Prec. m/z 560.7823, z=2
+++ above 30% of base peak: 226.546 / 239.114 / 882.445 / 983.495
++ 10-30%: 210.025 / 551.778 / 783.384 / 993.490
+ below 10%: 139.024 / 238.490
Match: HTVGMYLSGR (prob. 0.90)
Calculated mass: 1119.5495 Da
Backbone bonds with an ion: 3 of 9
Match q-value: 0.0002
From protein: Uncharacterized conserved protein, DUF1015 family (SAMN02745226_00796, A0A1M7SDN8)
Neutral mass: 1119.550 Da
Stretches of unproven order: G4-R10
Ions assigned: 239.114 (b2), 551.778 (precursor-H2O++), 783.384 (y7), 882.445 (y8), 983.495 (y9)

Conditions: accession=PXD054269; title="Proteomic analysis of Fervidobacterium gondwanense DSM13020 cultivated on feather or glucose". Species: Fervidobacterium gondwanense DSM 13020. Sample details: strain: DSM 13020; genome: CP126501. Peptides were generated by digestion with trypsin. Recorded on Orbitrap Exploris 480.